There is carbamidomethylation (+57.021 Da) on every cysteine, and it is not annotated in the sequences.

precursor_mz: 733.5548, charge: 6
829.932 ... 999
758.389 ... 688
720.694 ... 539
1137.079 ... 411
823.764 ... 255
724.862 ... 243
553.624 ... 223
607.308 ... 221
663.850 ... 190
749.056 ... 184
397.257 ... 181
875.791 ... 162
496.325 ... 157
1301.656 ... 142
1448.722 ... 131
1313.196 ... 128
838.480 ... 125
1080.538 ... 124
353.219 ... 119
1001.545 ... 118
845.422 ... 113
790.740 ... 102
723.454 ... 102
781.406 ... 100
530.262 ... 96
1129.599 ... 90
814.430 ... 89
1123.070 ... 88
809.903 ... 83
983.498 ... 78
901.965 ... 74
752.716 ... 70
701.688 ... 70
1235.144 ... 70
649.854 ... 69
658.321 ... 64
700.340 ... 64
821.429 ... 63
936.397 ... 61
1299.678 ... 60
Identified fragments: y3 +HLK 397.257 | y4 +V 496.325 | y6 +NI 723.454 | y7 +D 838.480 | y8 +Y 1001.545 | y9 +Q 1129.599 | y11 +GD 1301.656 | y12 +F 1448.722 | y12^2 724.862 | y13^2 +L 781.406 | y14^2 +P 829.932 | y14^3 553.624 | b12^2 607.308 | b13^2 +I 663.850 | b15^2 +YE 809.903 | b16^2 +A 845.422 | b17^2 +I 901.965 | b18^2 +Y 983.498 | b19^3 +H 701.688 | b20^2 +G 1080.538 | b20^3 720.694 | b21^2 +I 1137.079 | b21^3 758.389 | b22^3 +P 790.740 | b23^2 +V 1235.144 | b23^3 823.764 | b25^2 +VG 1313.196 | b25^3 875.791 | int PVVG 353.219 | int PLFGD 530.262 | int PLFGDQ 658.321
Peptide candidates: {"TRAFITHGGTNGIYEAIYHGIPVVGIPLFGDQYDNIVHLK": "99%"}
Formula: C204H307N53O56; Calculated monoisotopic mass: 4395.2804 Da; Intensity explained: 89%; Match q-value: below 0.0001; Precursor neutral mass: 4395.285 Da; Order not shown by the fragments: T1-G12, Y14-E15, V24-G25, G30-D31, N35-I36, H38-K40

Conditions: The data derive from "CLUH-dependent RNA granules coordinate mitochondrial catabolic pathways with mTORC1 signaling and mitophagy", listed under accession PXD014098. Source species: Mus musculus. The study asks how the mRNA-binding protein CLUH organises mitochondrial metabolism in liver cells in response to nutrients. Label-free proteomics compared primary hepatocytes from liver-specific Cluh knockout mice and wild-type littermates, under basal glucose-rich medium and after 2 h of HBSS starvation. Recorded for this sample: material: primary hepatocytes; genotype: liver-specific Cluh knockout. Proteolytic enzyme: trypsin. Acquisition: HCD on Q Exactive.